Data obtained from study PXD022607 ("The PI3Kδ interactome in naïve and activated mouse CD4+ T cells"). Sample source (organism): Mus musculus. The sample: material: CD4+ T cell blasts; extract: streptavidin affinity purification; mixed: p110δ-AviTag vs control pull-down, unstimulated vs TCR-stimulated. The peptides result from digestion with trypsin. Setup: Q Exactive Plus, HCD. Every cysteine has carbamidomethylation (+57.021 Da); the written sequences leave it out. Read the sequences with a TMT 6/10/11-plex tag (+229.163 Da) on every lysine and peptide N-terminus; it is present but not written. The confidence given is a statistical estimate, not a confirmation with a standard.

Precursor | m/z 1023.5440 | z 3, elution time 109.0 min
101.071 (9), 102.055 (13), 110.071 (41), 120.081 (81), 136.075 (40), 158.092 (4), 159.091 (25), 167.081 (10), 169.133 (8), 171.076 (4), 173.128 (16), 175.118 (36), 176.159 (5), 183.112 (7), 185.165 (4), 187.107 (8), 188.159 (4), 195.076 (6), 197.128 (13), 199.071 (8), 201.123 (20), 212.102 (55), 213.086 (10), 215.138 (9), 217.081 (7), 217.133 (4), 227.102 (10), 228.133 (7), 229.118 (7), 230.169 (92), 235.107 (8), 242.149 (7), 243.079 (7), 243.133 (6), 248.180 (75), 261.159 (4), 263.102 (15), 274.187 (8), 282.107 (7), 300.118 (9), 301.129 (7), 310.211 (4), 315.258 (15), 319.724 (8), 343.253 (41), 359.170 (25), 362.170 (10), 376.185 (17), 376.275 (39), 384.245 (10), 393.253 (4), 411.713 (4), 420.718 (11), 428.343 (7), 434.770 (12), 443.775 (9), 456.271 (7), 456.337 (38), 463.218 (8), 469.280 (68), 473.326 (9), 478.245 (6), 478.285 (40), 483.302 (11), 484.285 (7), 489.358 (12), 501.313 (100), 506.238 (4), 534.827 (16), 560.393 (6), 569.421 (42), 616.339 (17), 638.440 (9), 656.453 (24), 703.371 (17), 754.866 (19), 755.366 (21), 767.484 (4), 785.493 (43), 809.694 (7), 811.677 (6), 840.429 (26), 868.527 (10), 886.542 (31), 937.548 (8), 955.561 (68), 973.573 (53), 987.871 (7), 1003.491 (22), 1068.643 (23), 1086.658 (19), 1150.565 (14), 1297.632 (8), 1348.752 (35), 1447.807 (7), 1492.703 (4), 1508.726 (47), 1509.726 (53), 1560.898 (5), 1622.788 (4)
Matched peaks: 175.118: y1 +R | 274.187: y2 +V | 501.313: y4 +QV | 616.339: y5 +N(+0.98) | 703.371: y6 +S | 840.429: y7 +H | 420.718: y7^2+ | 1003.491: y8 +Y | 1150.565: y9 +F | 1297.632: y10 +F | 1508.726: y12 +PN | 754.866: y12^2+ | 343.253: b1 +L | 456.337: b2 +I | 569.421: b3 +L | 656.453: b4 +S | 785.493: b5 +E | 886.542: b6 +T | 973.573: b7 +S | 1086.658: b8 +I | 1348.752: b10 +FD | 1560.898: b12 +VL | 158.092: y1-17 | 483.302: y4-18 | 484.285: y4-17 | 411.713: y7-18^2+ | 638.440: b4-18 | 767.484: b5-18 | 868.527: b6-18 | 955.561: b7-18 | 1068.643: b8-18 | 315.258: a1 | 428.343: a2 | 173.128: internal-LS-28 | 183.112: internal-LS-18 | 199.071: internal-SE-18 | 201.123: internal-LS | 212.102: internal-PN | 217.081: internal-SE | 228.133: internal-QV | 235.107: internal-FD-28 | 261.159: internal-IF | 263.102: internal-FD | 301.129: internal-YH | 310.211: internal-VLP | 359.170: internal-PNF | 362.170: internal-FDV | 376.185: internal-IFD | 463.218: internal-SIFD | 506.238: internal-PNFF | 101.071: Imm-Q | 102.055: Imm-E | 110.071: Imm-H | 120.081: Imm-F | 136.075: Imm-Y | 230.169: tag ion | 755.366: y12^2+ iso1 | 1509.726: y12 iso1
Best hit: LILSETSIFDVLPNFFYHSN(+0.98)QVVR (0.99)
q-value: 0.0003
Protein match: Acetyl-CoA carboxylase 1 (Acaca, Q5SWU9)
Residues: 1122-1145
Taxon: Mus musculus
Neutral mass: 3067.610 Da